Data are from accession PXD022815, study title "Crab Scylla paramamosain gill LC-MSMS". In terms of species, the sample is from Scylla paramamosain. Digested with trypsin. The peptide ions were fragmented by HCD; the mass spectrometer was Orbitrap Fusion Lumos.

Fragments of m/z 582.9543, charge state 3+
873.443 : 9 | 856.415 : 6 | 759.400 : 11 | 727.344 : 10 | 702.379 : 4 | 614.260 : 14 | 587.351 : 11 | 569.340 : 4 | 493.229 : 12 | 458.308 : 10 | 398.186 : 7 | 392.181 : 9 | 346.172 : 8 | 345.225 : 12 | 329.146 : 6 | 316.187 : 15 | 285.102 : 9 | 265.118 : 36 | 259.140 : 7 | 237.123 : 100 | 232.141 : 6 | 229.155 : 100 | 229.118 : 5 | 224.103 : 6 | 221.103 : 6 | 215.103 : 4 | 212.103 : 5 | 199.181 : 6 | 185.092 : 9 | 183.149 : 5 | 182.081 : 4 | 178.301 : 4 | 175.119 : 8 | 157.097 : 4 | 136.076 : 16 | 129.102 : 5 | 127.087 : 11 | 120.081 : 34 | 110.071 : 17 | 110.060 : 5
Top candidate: M(ox)HLTDLFNGDEILGR
Reliability: confident, 99%
Other contenders: none
Mods: oxidation on M1 | Elemental formula: C75H119N21O25S | Calculated monoisotopic mass: 1745.8407 Da | Cleavages seen: 12 of 14 | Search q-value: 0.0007 | Residues the ladder does not order: M1-H2, T4-D5
Annotated peaks:
immonium H 110.071
immonium F 120.081
y(1) 175.119
b(2)-CH4SO 221.103
y(2) 232.141
b(2) 285.102
y(3) 345.225
b(3) 398.186
y(4) 458.308
y(5)-H2O 569.340
y(5) 587.351
b(5) 614.260
y(6) 702.379
b(6) 727.344
y(7) 759.400
y(8) 873.443